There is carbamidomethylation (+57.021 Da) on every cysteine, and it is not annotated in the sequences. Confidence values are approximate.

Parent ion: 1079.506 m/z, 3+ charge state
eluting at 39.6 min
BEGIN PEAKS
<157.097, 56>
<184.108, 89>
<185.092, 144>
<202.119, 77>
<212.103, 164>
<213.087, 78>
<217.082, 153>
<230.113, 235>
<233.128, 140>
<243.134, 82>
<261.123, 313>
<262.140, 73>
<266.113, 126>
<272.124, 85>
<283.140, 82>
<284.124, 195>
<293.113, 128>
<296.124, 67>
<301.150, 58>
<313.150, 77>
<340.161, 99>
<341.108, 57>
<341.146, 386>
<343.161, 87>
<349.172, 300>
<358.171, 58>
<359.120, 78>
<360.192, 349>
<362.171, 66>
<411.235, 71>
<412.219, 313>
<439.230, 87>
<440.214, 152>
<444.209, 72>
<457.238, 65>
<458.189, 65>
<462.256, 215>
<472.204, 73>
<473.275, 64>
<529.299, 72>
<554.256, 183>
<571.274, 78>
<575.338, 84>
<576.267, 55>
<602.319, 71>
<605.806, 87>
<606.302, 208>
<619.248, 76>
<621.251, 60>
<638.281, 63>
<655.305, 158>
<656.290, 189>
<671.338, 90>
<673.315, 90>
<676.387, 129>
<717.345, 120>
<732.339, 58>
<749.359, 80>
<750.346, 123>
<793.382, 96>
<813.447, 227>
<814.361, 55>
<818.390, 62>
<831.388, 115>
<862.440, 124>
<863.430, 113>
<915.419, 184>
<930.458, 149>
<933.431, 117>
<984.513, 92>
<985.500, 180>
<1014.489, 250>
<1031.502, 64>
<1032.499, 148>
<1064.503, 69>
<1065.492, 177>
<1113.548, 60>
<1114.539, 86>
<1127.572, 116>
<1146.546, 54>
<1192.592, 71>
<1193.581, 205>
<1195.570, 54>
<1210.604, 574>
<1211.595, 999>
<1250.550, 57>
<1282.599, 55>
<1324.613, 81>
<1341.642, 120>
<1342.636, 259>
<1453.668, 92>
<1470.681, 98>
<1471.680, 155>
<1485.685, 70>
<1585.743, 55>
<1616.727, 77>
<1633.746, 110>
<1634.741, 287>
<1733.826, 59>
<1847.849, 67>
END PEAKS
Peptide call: QTAGVDTPYVLEDNVYEMPEGN(deam)HTIISDK (fairly high, 85%)
Theoretical neutral mass: 3235.4867 Da
Share of listed intensity explained: 68%
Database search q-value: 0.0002
Source protein: Hypothetical lipoprotein (Fjoh_0263, A5FNB9)
Location: 181-209
Protein's organism: Flavobacterium johnsoniae
Observed mass: 3235.496 Da
What each peak is:
ion	m/z
y2	262.14
y3	349.17
y4	462.26
y5	575.34
y6	676.39
y7	813.45
y9	985.50
y10	1114.54
y11	1211.60
y11^2+	606.30
y12	1342.64
y13	1471.68
y14	1634.74
y16	1847.85
y22^2+	1282.60
b2	230.11
b3	301.15
b4	358.17
b5	457.24
b7	673.32
b9	933.43
b10	1032.50
y11-18	1193.58
y12-18	1324.61
y13-18	1453.67
y14-18	1616.73
b2-18	212.10
b2-17	213.09
b3-18	283.14
b3-17	284.12
b4-18	340.16
b4-17	341.15
b5-18	439.23
b5-17	440.21
b6-18	554.26
b7-18	655.31
b7-17	656.29
b9-18	915.42
b10-18	1014.49
b11-18	1127.57
b14-18	1485.69
b15-17	1585.74
a2	202.12
int(GV)	157.10
int(DT)	217.08
int(PY-28)	233.13
int(LE)	243.13
int(PY)	261.12
int(GVD)	272.12
int(YE)	293.11
int(EDN-18)	341.11
int(AGVD)	343.16
int(EDN)	359.12
int(PYV)	360.19
int(TPY)	362.17
int(EDNV)	458.19
int(LEDN)	472.20
int(PYVL)	473.28
int(PYVLE)	602.32
int(PYVLED)	717.35

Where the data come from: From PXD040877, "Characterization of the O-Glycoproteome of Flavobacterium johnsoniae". Sample species: Flavobacterium johnsoniae UW101. Conditions of this sample: strain: UW101; extract: SDS-PAGE gel bands, trypsin digest. Peptides were produced with trypsin as the protease. Mass spectrometer: Orbitrap Fusion Lumos.